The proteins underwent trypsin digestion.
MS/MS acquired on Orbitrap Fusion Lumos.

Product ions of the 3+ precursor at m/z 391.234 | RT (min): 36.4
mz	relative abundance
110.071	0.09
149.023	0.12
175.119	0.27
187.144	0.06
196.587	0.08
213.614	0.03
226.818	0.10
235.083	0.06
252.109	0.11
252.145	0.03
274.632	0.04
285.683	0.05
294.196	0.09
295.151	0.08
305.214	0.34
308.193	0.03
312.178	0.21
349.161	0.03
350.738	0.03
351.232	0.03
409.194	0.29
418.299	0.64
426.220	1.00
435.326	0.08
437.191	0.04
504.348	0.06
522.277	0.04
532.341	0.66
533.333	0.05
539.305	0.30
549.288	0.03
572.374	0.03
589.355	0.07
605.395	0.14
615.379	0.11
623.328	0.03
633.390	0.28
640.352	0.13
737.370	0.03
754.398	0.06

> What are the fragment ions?
m/z 175.119: y1
m/z 312.178: y2
m/z 426.220: y3
m/z 213.614: y3++
m/z 539.305: y4
m/z 640.352: y5
m/z 754.398: y6
m/z 418.299: b1
m/z 532.341: b2
m/z 633.390: b3
m/z 295.151: y2-NH3
m/z 409.194: y3-NH3
m/z 522.277: y4-NH3
m/z 623.328: y5-NH3
m/z 737.370: y6-NH3
m/z 615.379: b3-H2O
m/z 504.348: a2
m/z 605.395: a3
m/z 252.109: internal NH
m/z 110.071: immonium H
m/z 305.214: whole tag

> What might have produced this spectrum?
(tmtpro)-LNTINHR (very high, 99%)

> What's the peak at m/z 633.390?
Assignment for m/z 633.390: b3, i.e. the first 3 residues (LNT), charge 1+.